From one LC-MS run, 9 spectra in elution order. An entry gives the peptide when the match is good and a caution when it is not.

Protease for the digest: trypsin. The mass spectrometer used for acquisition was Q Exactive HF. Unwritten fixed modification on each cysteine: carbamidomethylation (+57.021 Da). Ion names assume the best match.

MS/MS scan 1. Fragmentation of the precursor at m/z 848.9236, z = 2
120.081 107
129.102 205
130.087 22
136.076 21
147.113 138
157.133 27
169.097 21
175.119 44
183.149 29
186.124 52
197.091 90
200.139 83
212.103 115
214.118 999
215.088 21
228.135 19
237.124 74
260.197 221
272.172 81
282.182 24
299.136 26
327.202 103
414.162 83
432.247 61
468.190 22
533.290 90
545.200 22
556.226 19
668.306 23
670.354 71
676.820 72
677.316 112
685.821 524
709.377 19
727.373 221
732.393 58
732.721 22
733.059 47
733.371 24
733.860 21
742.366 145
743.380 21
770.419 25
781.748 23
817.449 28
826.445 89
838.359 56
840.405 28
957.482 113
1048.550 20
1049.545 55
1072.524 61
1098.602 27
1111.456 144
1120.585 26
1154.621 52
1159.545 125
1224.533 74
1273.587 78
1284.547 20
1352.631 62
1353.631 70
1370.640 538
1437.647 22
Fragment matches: -
Peptide: not identified

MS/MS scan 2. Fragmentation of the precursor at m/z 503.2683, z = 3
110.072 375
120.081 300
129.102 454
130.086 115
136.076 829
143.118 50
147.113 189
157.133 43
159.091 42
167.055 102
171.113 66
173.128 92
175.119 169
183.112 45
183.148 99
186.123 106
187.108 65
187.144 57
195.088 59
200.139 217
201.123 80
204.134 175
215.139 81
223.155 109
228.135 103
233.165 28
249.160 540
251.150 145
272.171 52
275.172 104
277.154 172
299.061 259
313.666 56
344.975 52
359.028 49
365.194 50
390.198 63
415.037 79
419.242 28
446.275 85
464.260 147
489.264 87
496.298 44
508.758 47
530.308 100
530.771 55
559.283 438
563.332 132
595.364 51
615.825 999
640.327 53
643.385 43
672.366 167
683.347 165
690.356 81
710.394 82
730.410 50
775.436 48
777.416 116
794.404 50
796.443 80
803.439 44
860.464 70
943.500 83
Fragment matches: 175.12 -> y1; 530.77 -> y8²⁺; 559.28 -> y9²⁺; 615.83 -> y10²⁺; 672.37 -> y11²⁺; 277.15 -> b2; 643.39 -> b6-H2O; 249.16 -> a2; 136.08 -> Imm-Y
Peptide: YLLGITEEERQR isolated at M+1, probability 0.90

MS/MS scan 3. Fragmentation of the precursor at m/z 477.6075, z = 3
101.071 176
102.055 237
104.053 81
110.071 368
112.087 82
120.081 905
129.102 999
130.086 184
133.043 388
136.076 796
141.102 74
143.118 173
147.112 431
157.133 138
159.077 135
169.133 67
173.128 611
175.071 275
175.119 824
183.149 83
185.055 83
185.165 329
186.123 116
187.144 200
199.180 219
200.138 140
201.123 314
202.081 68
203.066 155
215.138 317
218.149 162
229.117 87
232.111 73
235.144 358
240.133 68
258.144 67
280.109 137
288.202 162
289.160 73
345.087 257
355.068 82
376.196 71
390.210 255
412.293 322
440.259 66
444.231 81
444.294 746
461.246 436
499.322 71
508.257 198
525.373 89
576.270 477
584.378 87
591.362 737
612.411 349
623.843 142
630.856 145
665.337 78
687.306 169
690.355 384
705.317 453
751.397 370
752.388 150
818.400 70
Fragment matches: 175.12 -> y1; 289.16 -> y2; 390.21 -> y3; 461.25 -> y4; 576.27 -> y5; 705.32 -> y6; 818.40 -> y7; 201.12 -> b2; 499.32 -> b5; 612.41 -> b6; 687.31 -> y6-H2O; 173.13 -> a2; 412.29 -> IKLG internal; 102.06 -> Imm-E; 112.09 -> Imm-R-NH3
Peptide: SIKLGIIEDATNR isolated at M+1, probability 0.99

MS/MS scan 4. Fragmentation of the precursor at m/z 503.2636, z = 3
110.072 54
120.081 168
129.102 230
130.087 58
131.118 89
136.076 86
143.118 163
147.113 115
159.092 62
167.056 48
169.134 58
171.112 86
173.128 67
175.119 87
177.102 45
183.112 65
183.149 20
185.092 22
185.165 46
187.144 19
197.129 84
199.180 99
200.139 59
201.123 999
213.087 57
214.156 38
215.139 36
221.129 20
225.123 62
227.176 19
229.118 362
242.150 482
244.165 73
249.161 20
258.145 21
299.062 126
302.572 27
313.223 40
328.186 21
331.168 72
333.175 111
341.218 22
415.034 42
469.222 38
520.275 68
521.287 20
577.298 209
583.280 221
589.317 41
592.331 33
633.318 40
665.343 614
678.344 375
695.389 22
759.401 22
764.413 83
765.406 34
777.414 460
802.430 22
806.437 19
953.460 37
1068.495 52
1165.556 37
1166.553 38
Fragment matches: 147.11 -> y1; 695.39 -> y5; 1068.50 -> y8; 1165.56 -> y9; 583.28 -> y9²⁺; 242.15 -> b2; 341.22 -> b3; 129.10 -> y1-H2O; 130.09 -> y1-NH3; 225.12 -> b2-NH3; 214.16 -> a2; 313.22 -> a3; 120.08 -> Imm-F; 159.09 -> Imm-W; 1166.55 -> y9+i
Peptide: LQVPDEEFSKWK isolated at M+2, probability 0.99

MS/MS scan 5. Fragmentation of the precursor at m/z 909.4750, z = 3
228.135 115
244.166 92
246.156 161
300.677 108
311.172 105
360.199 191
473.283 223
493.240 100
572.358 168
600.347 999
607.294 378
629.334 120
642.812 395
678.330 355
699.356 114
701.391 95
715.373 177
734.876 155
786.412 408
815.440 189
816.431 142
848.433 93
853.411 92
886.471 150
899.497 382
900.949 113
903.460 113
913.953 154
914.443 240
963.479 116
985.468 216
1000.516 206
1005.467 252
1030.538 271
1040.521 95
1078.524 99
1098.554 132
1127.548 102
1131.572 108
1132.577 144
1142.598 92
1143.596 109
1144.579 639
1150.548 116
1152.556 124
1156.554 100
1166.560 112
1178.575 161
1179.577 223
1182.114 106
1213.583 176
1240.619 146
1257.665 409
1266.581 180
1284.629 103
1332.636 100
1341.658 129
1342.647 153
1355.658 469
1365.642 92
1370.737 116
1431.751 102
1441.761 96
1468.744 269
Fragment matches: 246.16 -> y2; 600.35 -> y5; 300.68 -> y5²⁺; 715.37 -> y6; 786.41 -> y7; 899.50 -> y8; 1030.54 -> y9; 1144.58 -> y10; 1257.67 -> y11; 629.33 -> y11²⁺; 1370.74 -> y12; 914.44 -> b8; 985.47 -> b9; 493.24 -> b9²⁺; 1098.55 -> b10; 1213.58 -> b11; 607.29 -> b11²⁺; 1284.63 -> b12; 642.81 -> b12²⁺; 1355.66 -> b13; 678.33 -> b13²⁺; 1468.74 -> b14; 734.88 -> b14²⁺; 848.43 -> b16²⁺; 913.95 -> b17²⁺; 1240.62 -> b23²⁺; 1127.55 -> y10-NH3; 903.46 -> prec-NH3³⁺; 228.14 -> IN internal
Peptide: ASRLENQDAIDAAIINMLADPKEAR isolated at M+1, probability 0.99

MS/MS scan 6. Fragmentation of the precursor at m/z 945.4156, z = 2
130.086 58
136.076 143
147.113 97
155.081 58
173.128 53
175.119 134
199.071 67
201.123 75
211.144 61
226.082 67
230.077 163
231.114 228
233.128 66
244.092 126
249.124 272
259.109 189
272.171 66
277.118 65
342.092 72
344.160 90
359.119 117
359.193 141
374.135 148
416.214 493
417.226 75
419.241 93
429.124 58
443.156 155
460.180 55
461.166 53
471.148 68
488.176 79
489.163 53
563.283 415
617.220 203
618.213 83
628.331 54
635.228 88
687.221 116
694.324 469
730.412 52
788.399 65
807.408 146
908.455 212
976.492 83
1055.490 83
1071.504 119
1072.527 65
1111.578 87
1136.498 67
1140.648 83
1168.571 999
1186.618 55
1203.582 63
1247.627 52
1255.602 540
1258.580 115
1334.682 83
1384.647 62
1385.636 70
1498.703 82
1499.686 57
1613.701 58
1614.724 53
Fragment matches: -
Peptide: no confident match

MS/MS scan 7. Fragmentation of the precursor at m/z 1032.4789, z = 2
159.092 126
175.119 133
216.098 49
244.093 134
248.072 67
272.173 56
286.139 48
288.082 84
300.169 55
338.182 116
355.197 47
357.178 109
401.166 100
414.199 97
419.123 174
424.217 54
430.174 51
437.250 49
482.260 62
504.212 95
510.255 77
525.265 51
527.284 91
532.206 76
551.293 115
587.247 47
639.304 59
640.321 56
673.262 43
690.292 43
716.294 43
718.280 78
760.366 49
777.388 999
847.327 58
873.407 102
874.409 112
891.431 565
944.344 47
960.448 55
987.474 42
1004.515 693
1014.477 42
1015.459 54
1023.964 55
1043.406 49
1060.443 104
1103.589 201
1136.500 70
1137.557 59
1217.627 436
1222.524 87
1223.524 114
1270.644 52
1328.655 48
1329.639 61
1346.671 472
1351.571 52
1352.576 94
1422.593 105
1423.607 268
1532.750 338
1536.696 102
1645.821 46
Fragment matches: 424.22 -> y3; 525.27 -> y4; 639.30 -> y5; 1222.52 -> y10; 1351.57 -> y11; 1422.59 -> y12; 510.26 -> b5-H2O; 1223.52 -> y10+i; 1352.58 -> y11+i; 1423.61 -> y12+i
Peptide: VAIN(+0.98)ELAESM(+15.99)MAFNTNYK isolated at M+1, probability 0.35 or VAINELAESMM(+15.99)AFNTNYK isolated at M+2, probability 0.25 or VAINELAESM(+15.99)MAFNTNYK isolated at M+2, probability 0.15 or PMSDDTAGDAVIDCLAKER, probability 0.10

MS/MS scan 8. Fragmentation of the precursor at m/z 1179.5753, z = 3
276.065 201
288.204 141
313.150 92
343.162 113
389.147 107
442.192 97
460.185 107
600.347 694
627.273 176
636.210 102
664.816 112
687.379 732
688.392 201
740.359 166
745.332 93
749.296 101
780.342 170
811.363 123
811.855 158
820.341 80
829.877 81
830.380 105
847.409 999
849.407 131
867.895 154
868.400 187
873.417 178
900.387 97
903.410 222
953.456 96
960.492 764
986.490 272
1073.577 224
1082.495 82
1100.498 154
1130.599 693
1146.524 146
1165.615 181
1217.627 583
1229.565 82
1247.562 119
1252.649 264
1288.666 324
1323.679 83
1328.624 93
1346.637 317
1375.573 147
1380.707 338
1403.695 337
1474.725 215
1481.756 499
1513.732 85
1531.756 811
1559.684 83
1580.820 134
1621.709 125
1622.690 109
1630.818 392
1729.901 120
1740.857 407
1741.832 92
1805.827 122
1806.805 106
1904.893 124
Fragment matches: 288.20 -> y2; 600.35 -> y5; 687.38 -> y6; 847.41 -> y7; 960.49 -> y8; 1073.58 -> y9; 1130.60 -> y10; 1217.63 -> y11; 1288.67 -> y12; 1403.70 -> y13; 1474.73 -> y14; 1531.76 -> y15; 1630.82 -> y16; 1729.90 -> y17; 873.42 -> b8; 986.49 -> b9; 1146.52 -> b10; 1247.56 -> b11; 1346.64 -> b12; 1621.71 -> b14; 1805.83 -> b16; 1904.89 -> b17; 830.38 -> y7-NH3; 1513.73 -> y15-H2O; 1229.57 -> b11-H2O; 1328.62 -> b12-H2O; 276.07 -> CD internal; 313.15 -> PSQ internal; 343.16 -> VGAD internal; 389.15 -> CDL internal; 442.19 -> PSQE internal; 460.19 -> CDLA internal; 627.27 -> PSQEGQ internal
Peptide: FVPSQEGQLCTVCDLAVVGADASGLLCSPSQIR isolated at M+2, probability 0.99

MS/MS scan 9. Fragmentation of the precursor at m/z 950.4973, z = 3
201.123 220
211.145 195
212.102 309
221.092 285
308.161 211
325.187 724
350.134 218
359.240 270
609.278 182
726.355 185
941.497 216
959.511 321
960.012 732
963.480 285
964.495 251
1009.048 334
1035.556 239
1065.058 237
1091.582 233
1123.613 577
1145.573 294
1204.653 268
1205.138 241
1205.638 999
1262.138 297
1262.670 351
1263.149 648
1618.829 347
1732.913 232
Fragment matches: 359.24 -> y3; 963.48 -> y8; 1091.58 -> y9; 1204.65 -> y10; 1618.83 -> y14; 959.51 -> y17²⁺; 1009.05 -> y18²⁺; 1123.61 -> y20²⁺; 1205.14 -> y21²⁺; 1262.14 -> y22²⁺; 212.10 -> b2; 325.19 -> b3; 308.16 -> b3-NH3; 211.15 -> PL internal; 960.01 -> y17²⁺+i; 1205.64 -> y21²⁺+i
Peptide: NPLNYTQVSVIADDILKNVEFDALR isolated at M+2, probability 0.45 or NPLN(+0.98)YTQVSVIADDILKNVEFDALR isolated at M+1, probability 0.35
A deamidated peptide is hard to tell from a heavier isotope of the unmodified one.